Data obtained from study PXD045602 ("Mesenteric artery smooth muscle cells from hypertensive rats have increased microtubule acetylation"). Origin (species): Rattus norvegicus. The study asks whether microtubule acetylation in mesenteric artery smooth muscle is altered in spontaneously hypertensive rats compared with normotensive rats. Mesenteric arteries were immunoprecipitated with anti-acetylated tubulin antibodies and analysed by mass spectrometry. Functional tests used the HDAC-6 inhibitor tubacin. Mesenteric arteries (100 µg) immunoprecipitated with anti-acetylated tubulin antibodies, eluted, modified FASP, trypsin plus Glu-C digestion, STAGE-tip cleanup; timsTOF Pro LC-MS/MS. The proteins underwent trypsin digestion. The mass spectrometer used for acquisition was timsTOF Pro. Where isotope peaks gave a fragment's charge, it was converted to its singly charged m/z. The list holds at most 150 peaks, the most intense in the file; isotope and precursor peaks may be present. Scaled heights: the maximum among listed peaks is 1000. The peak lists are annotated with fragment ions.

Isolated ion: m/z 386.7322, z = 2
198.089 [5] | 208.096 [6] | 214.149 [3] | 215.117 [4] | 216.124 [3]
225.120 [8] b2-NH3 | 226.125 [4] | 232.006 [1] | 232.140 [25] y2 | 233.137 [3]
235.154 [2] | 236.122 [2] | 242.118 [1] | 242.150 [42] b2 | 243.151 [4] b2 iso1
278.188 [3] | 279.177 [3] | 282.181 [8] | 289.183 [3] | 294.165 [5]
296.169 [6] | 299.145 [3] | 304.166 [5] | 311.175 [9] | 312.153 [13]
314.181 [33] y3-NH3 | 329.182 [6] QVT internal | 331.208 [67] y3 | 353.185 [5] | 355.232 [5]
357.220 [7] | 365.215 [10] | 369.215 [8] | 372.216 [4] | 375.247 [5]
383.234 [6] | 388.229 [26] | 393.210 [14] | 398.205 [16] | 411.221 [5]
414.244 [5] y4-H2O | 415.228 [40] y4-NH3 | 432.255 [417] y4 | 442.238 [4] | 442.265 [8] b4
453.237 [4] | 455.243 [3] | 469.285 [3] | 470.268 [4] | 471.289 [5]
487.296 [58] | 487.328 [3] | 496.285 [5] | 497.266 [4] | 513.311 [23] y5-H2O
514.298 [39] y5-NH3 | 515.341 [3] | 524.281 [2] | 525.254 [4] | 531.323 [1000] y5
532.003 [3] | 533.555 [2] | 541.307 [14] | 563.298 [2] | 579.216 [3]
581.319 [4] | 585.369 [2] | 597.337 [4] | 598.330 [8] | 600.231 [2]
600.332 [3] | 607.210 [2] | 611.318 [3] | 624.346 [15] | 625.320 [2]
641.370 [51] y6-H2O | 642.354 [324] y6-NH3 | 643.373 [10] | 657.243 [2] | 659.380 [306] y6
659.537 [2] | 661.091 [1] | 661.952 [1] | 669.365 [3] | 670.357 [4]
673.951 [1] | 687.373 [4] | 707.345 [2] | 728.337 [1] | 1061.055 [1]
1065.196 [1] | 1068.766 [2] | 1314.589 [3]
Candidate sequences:
1. LQVTVGR 90%
Precursor mass error: -13.5 ppm; Protein: Keratin, type II cytoskeletal 2 epidermal (KRT2, P35908); Location: 378-384; Species: Homo sapiens; Cleavage: one end was not made by the enzyme; Order not fixed by the main ion series: G6-R7